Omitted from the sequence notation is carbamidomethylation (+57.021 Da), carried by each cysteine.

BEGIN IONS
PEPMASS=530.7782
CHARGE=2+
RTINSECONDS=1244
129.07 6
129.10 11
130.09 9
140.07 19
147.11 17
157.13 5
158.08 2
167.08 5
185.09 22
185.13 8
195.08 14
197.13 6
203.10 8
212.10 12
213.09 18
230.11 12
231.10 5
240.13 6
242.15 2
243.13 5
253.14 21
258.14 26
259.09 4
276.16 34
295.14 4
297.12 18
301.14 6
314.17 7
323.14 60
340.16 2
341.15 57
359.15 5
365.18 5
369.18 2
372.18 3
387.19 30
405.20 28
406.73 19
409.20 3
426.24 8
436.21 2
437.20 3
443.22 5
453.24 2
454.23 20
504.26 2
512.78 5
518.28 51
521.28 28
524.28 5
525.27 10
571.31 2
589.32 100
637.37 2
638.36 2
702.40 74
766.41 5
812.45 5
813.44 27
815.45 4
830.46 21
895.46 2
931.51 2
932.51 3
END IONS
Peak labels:
ion	m/z
y1-H2O+	129.10
y1-NH3+	130.09
y1+	147.11
internal LA-CO	157.13
internal LA	185.13
b2-H2O+	212.10
b2-NH3+	213.09
b2+	230.11
internal EE-CO	231.10
internal QL	242.15
internal LE	243.13
y2-H2O+	258.14
internal EE	259.09
y2+	276.16
internal ALE	314.17
b3-H2O+	340.16
b3-NH3+	341.15
internal LEE	372.18
y3-H2O+	387.19
y3+	405.20
y7-H2O++	406.73
internal ALEE	443.22
b4-H2O+	453.24
b4-NH3+	454.23
y4+	518.28
parent-H2O++	521.28
b5-H2O+	524.28
b5-NH3+	525.27
y5-H2O+	571.31
y5+	589.32
b6-H2O+	637.37
b6-H2O+ 13C	638.36
y6+	702.40
b7-H2O+	766.41
y7-H2O+	812.45
y7-NH3+	813.44
y7+	830.46
b8-H2O+	895.46
y8+	931.51
y8+ 13C	932.51
Proposed sequence: QTQLALEEK picked at isotope +1, 90%
PTMs: none
Share of listed intensity explained: 74%
Bonds covered: 8 of 8
Protein match: Plasmalemma vesicle-associated protein (PLVAP, Q9BX97)
Protein positions: 343-351
Organism: Homo sapiens
Measured neutral mass: 1059.542 Da (M+1 peak)

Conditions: The sample was prepared from Homo sapiens. Proteolysis: trypsin. The technique used to fragment the peptides was HCD.